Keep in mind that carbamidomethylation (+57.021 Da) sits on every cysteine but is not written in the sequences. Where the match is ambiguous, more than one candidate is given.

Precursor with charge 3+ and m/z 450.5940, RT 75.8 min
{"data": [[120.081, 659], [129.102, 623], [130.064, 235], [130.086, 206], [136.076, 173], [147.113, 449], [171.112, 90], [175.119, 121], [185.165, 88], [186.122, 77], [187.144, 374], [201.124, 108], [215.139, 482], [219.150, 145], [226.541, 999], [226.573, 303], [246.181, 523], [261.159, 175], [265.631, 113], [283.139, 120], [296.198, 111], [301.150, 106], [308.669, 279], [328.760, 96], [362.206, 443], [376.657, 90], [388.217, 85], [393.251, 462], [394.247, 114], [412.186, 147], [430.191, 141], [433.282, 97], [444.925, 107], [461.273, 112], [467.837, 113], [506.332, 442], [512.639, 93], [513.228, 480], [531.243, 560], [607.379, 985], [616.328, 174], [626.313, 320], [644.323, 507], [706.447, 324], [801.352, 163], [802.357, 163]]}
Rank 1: DGKETIVTLFVK
Confidence: almost certain, 99%
Modifications: none
Precursor mass error: -0.0 ppm
Cleavages seen: 9 of 11
Protein match: Uncharacterized protein (CBS1_04960, A0ABX5QRW9)
Organism: Fervidobacterium changbaicum
Neutral mass: 1348.760 Da
Order taken from the database: D1-K3
Fragment annotation:
y1+ 147.113
y2+ 246.181
y3+ 393.251
y4+ 506.332
y5+ 607.379
y6+ 706.447
b3+ 301.150
b4+ 430.191
b5+ 531.243
b6+ 644.323
y1-H2O+ 129.102
y1-NH3+ 130.086
b3-H2O+ 283.139
b4-H2O+ 412.186
b5-H2O+ 513.228
b6-H2O+ 626.313
a6+ 616.328
internal-GK 186.122
internal-TI-CO 187.144
internal-VT 201.124
internal-TI 215.139
internal-LF 261.159
internal-TLF 362.206
internal-VTLF 461.273
imm(F) 120.081

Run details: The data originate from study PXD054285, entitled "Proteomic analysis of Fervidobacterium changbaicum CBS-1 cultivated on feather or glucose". Source species: Fervidobacterium changbaicum. Comparative shotgun proteomics of the thermophilic bacterium Fervidobacterium changbaicum CBS-1 grown anaerobically on chicken feather or glucose as sole carbon source. Cellular proteome and exoproteome were analysed to find enzymes involved in feather keratin degradation. Recorded for this sample: strain: CBS-1; genome: CP026721. The protease here was trypsin. For these measurements the instrument was Orbitrap Exploris 480.